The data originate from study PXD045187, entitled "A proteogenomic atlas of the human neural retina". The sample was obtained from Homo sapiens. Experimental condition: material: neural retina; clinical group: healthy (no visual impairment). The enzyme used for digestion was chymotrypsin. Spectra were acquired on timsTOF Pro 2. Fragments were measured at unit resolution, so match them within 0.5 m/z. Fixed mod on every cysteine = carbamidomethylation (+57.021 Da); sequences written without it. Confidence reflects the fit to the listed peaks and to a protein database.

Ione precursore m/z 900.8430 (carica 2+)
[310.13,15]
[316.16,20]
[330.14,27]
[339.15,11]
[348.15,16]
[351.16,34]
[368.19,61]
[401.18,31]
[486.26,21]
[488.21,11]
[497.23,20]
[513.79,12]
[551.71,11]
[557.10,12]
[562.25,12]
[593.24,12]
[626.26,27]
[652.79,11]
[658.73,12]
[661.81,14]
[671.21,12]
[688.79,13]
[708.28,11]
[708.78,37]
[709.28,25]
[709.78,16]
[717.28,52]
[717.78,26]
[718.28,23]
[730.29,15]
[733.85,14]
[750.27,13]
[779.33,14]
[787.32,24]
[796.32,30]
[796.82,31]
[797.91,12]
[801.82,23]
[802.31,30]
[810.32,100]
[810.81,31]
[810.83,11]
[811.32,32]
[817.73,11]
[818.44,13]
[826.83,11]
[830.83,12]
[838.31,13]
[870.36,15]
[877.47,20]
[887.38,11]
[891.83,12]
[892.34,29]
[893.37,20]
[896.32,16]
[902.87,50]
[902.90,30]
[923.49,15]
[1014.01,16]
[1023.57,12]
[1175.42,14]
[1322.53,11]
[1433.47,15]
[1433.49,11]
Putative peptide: EAM[Oxidation]ASSNMHEAEEWY
Certainty: 98%
Other candidates: -
Precursor error: -2.9 ppm
Bond coverage: 6 of 14
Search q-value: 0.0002
From protein: Glial fibrillary acidic protein (GFAP, P14136)
Observed mass: 1799.671 Da
Annotated peaks: y2 = 368.19, y3 = 497.23, y4 = 626.26, b3 = 348.15, b6 = 593.24, b8 = 838.31, b11 = 1175.42, b13 = 1433.47, b13^2 = 717.28, b3-18 = 330.14, b4-18 = 401.18, b5-18 = 488.21, b14^2 or a8 = 810.32, precursor-18^2 = 891.83